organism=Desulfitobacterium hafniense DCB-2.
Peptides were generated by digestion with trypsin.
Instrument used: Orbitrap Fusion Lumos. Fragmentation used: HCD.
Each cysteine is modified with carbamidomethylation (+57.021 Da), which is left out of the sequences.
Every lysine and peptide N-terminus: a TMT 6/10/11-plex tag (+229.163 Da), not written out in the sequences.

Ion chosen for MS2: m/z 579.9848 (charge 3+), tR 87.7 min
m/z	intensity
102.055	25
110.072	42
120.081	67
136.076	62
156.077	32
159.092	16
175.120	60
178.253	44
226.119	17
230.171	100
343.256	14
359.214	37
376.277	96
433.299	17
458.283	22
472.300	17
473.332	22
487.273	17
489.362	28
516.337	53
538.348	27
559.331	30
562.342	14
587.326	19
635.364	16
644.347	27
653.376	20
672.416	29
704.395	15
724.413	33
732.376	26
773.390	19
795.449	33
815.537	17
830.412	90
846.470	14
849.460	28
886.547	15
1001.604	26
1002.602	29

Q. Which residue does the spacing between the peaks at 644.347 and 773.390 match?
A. The spacing of 129.043 matches glutamate (E), whose residue mass is 129.043.

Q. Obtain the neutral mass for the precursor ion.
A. M = (m/z − 1.00728) × 3 = 1736.933 Da.

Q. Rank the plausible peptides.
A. Q[Deamidated]VEGEGLAADLLHR
Confidence in the match: 99%

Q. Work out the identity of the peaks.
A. 102.055: immonium E; 110.072: immonium H; 175.120: y(1); 230.171: cleaved tag; 359.214: b(1); 458.283: b(2); 538.348: y(4); 559.331: a(3); 587.326: b(3); 635.364: y(5)-18; 644.347: b(4); 653.376: y(5); 724.413: y(6); 773.390: b(5); 795.449: y(7); 830.412: b(6)

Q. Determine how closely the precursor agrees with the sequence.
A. The expected m/z is 579.9826, making the error +3.8 ppm.

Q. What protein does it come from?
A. YicC family protein (Dhaf_3896, B8FSC4), residues 145 to 158.